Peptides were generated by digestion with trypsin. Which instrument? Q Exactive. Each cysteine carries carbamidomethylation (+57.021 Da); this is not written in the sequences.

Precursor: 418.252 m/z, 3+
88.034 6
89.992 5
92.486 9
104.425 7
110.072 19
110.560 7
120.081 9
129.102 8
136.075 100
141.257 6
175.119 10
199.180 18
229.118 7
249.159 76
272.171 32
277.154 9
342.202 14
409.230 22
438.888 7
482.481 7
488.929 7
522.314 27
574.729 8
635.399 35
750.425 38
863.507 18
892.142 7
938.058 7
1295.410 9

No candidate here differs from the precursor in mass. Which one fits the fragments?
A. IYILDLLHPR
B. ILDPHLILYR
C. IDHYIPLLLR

Candidate A, IYILDLLHPR.

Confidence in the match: secure
Peak labels:
m/z 175.119: y1
m/z 272.171: y2
m/z 409.230: y3
m/z 522.314: y4
m/z 635.399: y5
m/z 750.425: y6
m/z 863.507: y7
m/z 277.154: b2
m/z 249.159: a2
m/z 229.118: internal LD
m/z 342.202: internal ILD
m/z 110.072: H immonium
m/z 136.075: Y immonium